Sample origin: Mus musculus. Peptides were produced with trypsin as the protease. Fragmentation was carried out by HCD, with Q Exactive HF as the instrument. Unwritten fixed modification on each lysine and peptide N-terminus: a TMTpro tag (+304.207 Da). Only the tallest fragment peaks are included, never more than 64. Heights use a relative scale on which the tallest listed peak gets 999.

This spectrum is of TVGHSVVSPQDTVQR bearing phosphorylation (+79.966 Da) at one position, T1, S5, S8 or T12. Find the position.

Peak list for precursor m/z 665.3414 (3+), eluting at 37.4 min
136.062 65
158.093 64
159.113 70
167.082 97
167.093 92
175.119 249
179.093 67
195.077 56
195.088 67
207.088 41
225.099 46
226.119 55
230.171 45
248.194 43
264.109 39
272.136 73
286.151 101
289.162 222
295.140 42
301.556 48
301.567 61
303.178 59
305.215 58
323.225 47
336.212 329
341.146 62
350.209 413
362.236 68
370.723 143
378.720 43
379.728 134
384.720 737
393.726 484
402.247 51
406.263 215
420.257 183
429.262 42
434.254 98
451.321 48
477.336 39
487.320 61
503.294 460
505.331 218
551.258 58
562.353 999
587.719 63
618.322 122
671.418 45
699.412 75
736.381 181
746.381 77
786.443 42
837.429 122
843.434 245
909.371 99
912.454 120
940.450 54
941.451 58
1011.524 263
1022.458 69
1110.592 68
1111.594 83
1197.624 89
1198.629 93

Compatible with b5++ at 393.726 and b5 at 786.443: S8. Not compatible: S5. Localization to S8 is in line with y4 at 503.294, y5 at 618.322 and y7 at 843.434; localization to T12 is not. The evidence from b4++ at 350.209, b5++ at 393.726 and b3 at 562.353 fits S8 and not T1. S8 carries the modification: TVGHSVVS[Phospho]PQDTVQR.

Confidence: almost certain
Matched peaks: y1 at 175.119; y2 at 303.178; y3 at 402.247; y4 at 503.294; y5 at 618.322; y6 at 746.381; y7 at 843.434; b1 at 406.263; b2 at 505.331; b3 at 562.353; b4 at 699.412; b4++ at 350.209; b5 at 786.443; b5++ at 393.726; y1-NH3 at 158.093; y2-NH3 at 286.151; y8-H3PO4 at 912.454; y9-H3PO4 at 1011.524; y10-H3PO4 at 1110.592; y11-H3PO4 at 1197.624; b2-H2O at 487.320; b5-H2O++ at 384.720; b6-H2O++ at 434.254; a2 at 477.336; a4 at 671.418; internal GH-CO at 167.093; internal GH at 195.088; internal HS-H2O at 207.088; internal HS at 225.099; internal PQ at 226.119; internal PQD at 341.146; whole tag at 305.215; y10-H3PO4 isotope at 1111.594; y11-H3PO4 isotope at 1198.629